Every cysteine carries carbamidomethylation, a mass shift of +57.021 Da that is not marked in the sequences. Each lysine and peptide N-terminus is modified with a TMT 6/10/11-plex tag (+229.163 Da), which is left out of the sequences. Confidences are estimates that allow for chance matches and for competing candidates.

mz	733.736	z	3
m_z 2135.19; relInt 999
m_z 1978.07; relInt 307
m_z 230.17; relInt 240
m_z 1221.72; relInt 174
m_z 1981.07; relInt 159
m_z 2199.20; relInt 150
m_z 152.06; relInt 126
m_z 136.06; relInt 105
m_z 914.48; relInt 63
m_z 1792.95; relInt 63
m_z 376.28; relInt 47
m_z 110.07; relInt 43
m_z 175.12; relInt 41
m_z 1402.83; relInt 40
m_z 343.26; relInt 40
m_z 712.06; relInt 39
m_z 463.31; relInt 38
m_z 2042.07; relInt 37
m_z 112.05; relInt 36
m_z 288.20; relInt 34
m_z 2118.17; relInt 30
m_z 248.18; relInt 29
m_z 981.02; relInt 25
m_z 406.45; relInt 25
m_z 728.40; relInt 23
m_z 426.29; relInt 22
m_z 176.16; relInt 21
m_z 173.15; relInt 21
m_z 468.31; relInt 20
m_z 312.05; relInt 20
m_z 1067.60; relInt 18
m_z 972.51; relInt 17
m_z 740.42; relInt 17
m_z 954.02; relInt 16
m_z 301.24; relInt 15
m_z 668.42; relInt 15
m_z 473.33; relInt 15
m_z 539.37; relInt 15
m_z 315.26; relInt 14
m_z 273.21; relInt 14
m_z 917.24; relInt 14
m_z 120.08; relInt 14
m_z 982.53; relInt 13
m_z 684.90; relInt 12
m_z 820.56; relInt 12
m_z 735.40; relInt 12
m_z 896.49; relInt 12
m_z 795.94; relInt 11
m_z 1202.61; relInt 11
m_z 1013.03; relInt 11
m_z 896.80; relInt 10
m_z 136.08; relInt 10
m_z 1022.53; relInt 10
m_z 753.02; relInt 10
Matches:
* LM(ox)IEMDGTENKSK [65%]
* LMIEM(ox)DGTENKSK [25%]
From protein: Alpha-enolase (ENO1, P06733)
Location: 93-105
Species: Homo sapiens
Neutral mass: 2198.186 Da
Marked peaks (first sequence): y1 376.28, y2 463.31, y3 820.56, y7 1221.72, b1 343.26, y12-CH4SO 1792.95, b2-CH4SO 426.29, b3-CH4SO 539.37, b4-CH4SO 668.42, b6-CH4SO 914.48, a1 315.26, prec 2199.20, tag ion 230.17

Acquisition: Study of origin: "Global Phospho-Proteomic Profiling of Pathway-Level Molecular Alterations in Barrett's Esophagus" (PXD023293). The specimen is from Homo sapiens. Sample details: material: esophageal biopsy; multiplexed: Barrett's esophagus, paired adjacent normal and non-Barrett's control biopsies. Digestion protease: trypsin. Mass spectrometer: Q Exactive HF-X. Fragment m/z values are singly charged equivalents where a charge could be assigned, and as recorded otherwise.